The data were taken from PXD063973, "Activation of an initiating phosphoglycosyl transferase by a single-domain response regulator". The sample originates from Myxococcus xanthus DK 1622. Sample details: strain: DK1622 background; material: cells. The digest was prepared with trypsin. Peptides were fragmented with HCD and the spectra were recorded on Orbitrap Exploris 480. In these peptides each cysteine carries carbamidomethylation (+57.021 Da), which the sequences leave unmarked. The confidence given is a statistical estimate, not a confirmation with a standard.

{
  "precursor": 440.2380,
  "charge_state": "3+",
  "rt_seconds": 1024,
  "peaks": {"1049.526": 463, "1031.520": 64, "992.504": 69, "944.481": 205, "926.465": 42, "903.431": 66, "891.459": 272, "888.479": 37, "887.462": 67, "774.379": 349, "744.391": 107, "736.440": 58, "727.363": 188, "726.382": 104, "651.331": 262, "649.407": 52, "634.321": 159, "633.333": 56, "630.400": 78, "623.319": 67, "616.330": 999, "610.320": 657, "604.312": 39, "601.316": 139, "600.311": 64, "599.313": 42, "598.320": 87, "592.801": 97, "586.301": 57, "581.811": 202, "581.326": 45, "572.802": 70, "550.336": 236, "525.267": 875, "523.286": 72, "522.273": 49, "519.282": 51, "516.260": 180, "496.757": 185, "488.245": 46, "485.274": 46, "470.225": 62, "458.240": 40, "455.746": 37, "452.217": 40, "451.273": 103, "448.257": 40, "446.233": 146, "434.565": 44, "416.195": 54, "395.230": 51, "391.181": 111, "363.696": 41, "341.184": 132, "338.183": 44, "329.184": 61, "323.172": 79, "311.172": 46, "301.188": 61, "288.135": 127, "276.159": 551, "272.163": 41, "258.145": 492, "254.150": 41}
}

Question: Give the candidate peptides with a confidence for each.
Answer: VGIGTFQPKDEK (firm, 99%)

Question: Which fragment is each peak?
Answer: 254.150 [internal IGT-H2O]; 258.145 [y2-H2O]; 272.163 [internal IGT]; 276.159 [y2]; 329.184 [internal GIGT]; 341.184 [internal PKD]; 363.696 [y6-H2O^2+]; 391.181 [y3]; 434.565 [prec-NH3^3+]; 446.233 [y7^2+]; 470.225 [internal PKDE]; 488.245 [y8-NH3^2+]; 496.757 [y8^2+]; 516.260 [y9-H2O^2+]; 519.282 [y4]; 525.267 [y9^2+]; 572.802 [y10-H2O^2+]; 581.811 [y10^2+]; 598.320 [y5-H2O]; 601.316 [y11-H2O^2+]; 610.320 [y11^2+]; 616.330 [y5]; 726.382 [y6-H2O]; 727.363 [y6-NH3]; 744.391 [y6]; 891.459 [y7]; 992.504 [y8]; 1031.520 [y9-H2O]; 1049.526 [y9]